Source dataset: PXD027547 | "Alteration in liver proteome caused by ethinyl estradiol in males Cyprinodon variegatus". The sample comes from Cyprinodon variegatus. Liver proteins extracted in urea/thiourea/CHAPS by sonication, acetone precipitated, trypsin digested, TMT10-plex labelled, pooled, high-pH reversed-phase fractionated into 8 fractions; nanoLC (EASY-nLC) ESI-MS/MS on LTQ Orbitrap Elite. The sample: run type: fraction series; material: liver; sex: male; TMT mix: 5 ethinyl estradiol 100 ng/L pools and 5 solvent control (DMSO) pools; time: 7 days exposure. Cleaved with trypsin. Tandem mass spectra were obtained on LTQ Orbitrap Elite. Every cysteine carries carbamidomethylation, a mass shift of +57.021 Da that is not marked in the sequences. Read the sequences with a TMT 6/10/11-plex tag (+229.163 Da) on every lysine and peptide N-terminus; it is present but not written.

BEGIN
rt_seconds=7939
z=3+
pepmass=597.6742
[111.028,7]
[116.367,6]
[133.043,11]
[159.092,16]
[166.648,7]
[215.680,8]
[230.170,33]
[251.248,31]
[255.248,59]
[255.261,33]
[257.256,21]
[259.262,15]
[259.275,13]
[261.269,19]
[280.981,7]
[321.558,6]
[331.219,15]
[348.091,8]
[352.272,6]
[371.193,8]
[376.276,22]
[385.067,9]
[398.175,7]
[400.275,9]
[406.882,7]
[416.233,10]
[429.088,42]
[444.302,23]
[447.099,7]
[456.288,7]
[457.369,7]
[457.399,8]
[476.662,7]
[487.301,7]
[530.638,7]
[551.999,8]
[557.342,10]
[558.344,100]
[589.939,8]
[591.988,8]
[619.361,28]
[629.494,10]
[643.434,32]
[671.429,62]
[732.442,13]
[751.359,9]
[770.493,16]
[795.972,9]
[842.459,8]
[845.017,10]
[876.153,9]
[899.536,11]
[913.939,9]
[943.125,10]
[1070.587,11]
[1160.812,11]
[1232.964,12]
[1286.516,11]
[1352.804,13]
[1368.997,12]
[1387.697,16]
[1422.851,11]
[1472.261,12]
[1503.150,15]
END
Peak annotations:
m/z 376.276: y1
m/z 619.361: y3
m/z 732.442: y4
m/z 331.219: b1
m/z 444.302: b2
m/z 558.344: b3
m/z 671.429: b4
m/z 770.493: b5
m/z 899.536: b6
m/z 487.301: y2-H2O
m/z 643.434: a4
m/z 133.043: immonium C(cam)
m/z 230.170: intact tag
ID: TLNIVECLNEK
Estimated confidence: near certain
Mods: only the fixed ones
Calculated mass: 1790.0014 Da
Precursor error: -0.3 ppm
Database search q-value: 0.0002
Observed mass: 1790.001 Da
Order not fixed by the main ion series: N9-E10